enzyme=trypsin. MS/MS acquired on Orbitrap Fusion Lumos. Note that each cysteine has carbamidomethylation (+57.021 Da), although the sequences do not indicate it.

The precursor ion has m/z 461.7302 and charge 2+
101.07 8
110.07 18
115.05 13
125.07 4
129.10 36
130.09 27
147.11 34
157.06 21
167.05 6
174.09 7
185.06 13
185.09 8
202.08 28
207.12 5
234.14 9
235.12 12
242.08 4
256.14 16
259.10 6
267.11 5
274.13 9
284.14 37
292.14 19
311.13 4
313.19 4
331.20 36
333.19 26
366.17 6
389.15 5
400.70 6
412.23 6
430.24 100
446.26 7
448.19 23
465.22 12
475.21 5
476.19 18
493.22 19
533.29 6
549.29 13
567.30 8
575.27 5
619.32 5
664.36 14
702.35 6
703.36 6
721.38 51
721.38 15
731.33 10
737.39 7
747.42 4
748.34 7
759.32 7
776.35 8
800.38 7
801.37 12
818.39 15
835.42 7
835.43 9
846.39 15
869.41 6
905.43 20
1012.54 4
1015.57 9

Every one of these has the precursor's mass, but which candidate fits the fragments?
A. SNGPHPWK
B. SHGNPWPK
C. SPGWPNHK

Answer: A (SNGPHPWK). Matched b and y ions per candidate: 11 for A, 5 for B and 4 for C.

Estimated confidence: 99%
Fragment assignments: 110.07 -> Imm-H, 129.10 -> y1-H2O+, 130.09 -> y1-NH3+, 147.11 -> y1+, 174.09 -> a2+, 185.06 -> b2-NH3+, 202.08 -> b2+, 207.12 -> internal-PH-CO, 235.12 -> internal-PH, 242.08 -> b3-NH3+, 256.14 -> internal-PW-CO, 259.10 -> b3+, 284.14 -> internal-PW, 292.14 -> internal-GPH, 333.19 -> y2+, 412.23 -> y3-H2O+, 430.24 -> y3+, 465.22 -> a5+, 475.21 -> b5-H2O+, 476.19 -> b5-NH3+, 493.22 -> b5+, 549.29 -> y4-H2O+, 567.30 -> y4+, 664.36 -> y5+, 721.38 -> y6+, 759.32 -> b7-NH3+, 776.35 -> b7+, 818.39 -> y7-NH3+, 835.42 -> y7+